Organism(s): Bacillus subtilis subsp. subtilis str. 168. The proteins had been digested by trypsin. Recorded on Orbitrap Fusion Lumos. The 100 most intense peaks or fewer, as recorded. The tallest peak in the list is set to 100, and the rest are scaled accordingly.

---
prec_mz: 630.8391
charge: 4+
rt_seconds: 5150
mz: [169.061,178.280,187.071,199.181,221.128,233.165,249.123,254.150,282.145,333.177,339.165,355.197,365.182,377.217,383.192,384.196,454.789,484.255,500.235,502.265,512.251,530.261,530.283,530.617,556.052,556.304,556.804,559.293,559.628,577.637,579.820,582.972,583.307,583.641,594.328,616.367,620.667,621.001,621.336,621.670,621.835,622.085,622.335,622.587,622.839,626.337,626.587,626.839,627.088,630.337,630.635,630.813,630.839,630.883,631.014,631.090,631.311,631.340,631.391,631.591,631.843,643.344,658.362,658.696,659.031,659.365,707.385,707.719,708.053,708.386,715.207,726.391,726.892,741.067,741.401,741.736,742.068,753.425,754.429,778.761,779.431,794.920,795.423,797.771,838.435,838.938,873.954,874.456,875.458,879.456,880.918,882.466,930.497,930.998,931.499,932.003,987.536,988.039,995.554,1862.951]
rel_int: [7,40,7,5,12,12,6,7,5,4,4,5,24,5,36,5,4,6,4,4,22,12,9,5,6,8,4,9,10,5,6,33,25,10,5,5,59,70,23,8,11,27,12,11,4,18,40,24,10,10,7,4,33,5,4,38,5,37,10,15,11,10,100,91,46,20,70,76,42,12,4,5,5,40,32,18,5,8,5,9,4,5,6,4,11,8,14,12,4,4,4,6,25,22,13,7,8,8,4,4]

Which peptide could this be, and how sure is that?
EGLTFILASHLDEVLEHALVGEK, probability 0.99

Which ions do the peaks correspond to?
y3 +GEK at 333.177 | y6 +ALV at 616.367 | y7 +H at 753.425 | y7^2+ at 377.217 | y8 +E at 882.466 | y9 +L at 995.554 | y13^2+ at 726.391 | y14^2+ +H at 794.920 | y14^3+ at 530.283 | y15^2+ +S at 838.435 | y15^3+ at 559.293 | y16^2+ +A at 873.954 | y16^3+ at 582.972 | y17^2+ +L at 930.497 | y17^3+ at 620.667 | y18^3+ +I at 658.362 | y19^3+ +F at 707.385 | y20^3+ +T at 741.067 | y20^4+ at 556.052 | y21^3+ +L at 778.761 | y22^3+ +G at 797.771 | b2 +EG at 187.071 | b2-18 at 169.061 | b3-18 at 282.145 | b4-18 at 383.192 | b5-18 at 530.261 | b6-18 at 643.344 | p-18^4+ at 626.337 | p-17^4+ at 626.587 | p^4+ at 630.839 | int. TF-28 at 221.128 | int. TF at 249.123 | b4-18 13C at 384.196 | y14^3+ 13C at 530.617 | y20^4+ 13C at 556.304 | y15^3+ 13C at 559.628 | y16^3+ 13C at 583.307 | y16^3+ 13C2 at 583.641 | y17^3+ 13C at 621.001 | y17^3+ 13C2 at 621.336 | y17^3+ 13C3 at 621.670 | p-17^4+ 13C at 626.839 | p-17^4+ 13C2 at 627.088 | p^4+ 13C at 631.090 | p^4+ 13C2 at 631.340 | p^4+ 13C3 at 631.591 | y18^3+ 13C at 658.696 | y18^3+ 13C2 at 659.031 | y18^3+ 13C3 at 659.365 | y19^3+ 13C at 707.719 | y19^3+ 13C2 at 708.053 | y19^3+ 13C3 at 708.386 | y13^2+ 13C at 726.892 | y20^3+ 13C at 741.401 | y20^3+ 13C2 at 741.736 | y20^3+ 13C3 at 742.068 | y7 13C at 754.429 | y14^2+ 13C at 795.423 | y15^2+ 13C at 838.938 | y16^2+ 13C at 874.456 | y17^2+ 13C at 930.998 | y17^2+ 13C2 at 931.499 | y17^2+ 13C3 at 932.003